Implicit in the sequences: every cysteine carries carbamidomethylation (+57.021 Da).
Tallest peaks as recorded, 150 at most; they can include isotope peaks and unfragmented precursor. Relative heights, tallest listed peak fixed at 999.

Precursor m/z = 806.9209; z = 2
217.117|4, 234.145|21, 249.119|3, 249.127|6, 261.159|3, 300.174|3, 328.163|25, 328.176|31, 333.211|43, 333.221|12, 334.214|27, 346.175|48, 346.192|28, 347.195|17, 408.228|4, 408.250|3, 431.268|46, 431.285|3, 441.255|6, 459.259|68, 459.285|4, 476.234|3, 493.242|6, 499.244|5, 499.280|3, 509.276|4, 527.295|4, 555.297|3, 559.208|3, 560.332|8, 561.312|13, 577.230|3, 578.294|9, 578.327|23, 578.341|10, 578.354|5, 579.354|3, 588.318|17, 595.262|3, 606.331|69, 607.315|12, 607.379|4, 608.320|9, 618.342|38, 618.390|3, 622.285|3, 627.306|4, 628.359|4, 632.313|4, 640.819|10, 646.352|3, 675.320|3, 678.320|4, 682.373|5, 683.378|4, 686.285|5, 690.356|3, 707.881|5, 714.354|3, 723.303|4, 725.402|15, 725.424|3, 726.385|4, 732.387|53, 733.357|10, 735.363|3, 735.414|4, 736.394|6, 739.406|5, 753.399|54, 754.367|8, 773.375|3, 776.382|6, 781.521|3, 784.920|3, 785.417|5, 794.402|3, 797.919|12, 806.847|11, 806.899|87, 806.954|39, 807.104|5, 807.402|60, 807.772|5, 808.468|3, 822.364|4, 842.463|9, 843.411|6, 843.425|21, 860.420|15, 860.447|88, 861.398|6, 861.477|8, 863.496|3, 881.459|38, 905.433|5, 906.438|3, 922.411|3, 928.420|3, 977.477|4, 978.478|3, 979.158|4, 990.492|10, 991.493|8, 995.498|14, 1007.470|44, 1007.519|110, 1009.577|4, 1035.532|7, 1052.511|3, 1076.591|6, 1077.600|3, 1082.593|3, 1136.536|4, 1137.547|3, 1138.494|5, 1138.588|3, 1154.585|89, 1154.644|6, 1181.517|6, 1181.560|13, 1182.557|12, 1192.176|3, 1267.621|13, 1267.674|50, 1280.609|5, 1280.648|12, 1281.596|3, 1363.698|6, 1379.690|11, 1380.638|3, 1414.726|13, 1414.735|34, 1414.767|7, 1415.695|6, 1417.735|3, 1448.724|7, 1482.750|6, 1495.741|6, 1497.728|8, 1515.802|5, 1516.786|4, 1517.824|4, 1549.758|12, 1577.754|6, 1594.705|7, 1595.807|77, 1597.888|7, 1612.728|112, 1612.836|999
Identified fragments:
| m/z | ion |
|---|---|
| 1612.84 | parent |
| 1007.52 | y9 |
| 1154.59 | y10 |
| 860.45 | y8 |
| 606.33 | b5 |
| 459.26 | b4 |
| 753.40 | b6 |
| 732.39 | y7 |
| 1267.67 | y11 |
| 346.18 | b3 |
| 431.27 | a4 |
| 333.21 | y3 |
| 618.34 | y6 |
| 881.46 | b7 |
| 1414.74 | y12 |
| 328.16 | b3-H2O |
| 843.43 | y8-NH3 |
| 234.15 | y2 |
| 588.32 | b5-H2O |
| 725.40 | a6 |
| 995.50 | b8 |
| 1181.56 | b10 |
| 797.92 | parent-H2O²⁺ |
| 1280.65 | b11 |
| 1182.56 | b10 M+1 |
| 1379.69 | b12 |
| 990.49 | y9-NH3 |
| 991.49 | y9-NH3 M+1 |
| 1448.72 | b13-H2O |
| 441.26 | b4-H2O |
| 707.88 | y12²⁺ |
| 1515.80 | y13 |
| 509.28 | internal TFLF |
| 408.23 | internal FLF |
| 977.48 | b8-H2O |
| 217.12 | y2-NH3 |
| 978.48 | b8-H2O M+1 |
| 555.30 | internal FLFF |
| 1052.51 | b9 |
Sequences that fit:
- PTFLFFQNGEVVSK (prob. 99%)
Mods: none; Theoretical neutral mass: 1611.8297 Da; Intensity explained: 66%; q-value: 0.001; Neutral mass: 1611.827 Da; Residues the ladder does not order: S13-K14

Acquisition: Protease used: trypsin. Which instrument and fragmentation? autoflex and CID.